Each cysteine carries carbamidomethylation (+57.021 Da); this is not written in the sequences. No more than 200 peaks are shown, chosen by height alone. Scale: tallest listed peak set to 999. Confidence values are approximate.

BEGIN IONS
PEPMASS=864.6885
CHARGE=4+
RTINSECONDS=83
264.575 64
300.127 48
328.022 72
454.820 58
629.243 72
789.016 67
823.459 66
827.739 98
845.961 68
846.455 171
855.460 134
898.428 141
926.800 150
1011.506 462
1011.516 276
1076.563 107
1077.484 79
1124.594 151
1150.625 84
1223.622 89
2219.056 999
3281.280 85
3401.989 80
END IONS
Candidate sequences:
* LKEDPEWILIADDECLEKLDQVDWLELK - 0.40
* LKEDPEWLLIADDECLEKLDQVDWLELK - 0.20
Fragment matches, taking the likeliest candidate: y18+ (2219.056), b7+ (898.428), b8+ (1011.516), b9+ (1124.594)

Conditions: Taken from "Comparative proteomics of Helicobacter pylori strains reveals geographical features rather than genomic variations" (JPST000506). Recorded for this sample: organism: Helicobacter pylori. Proteolysis: trypsin.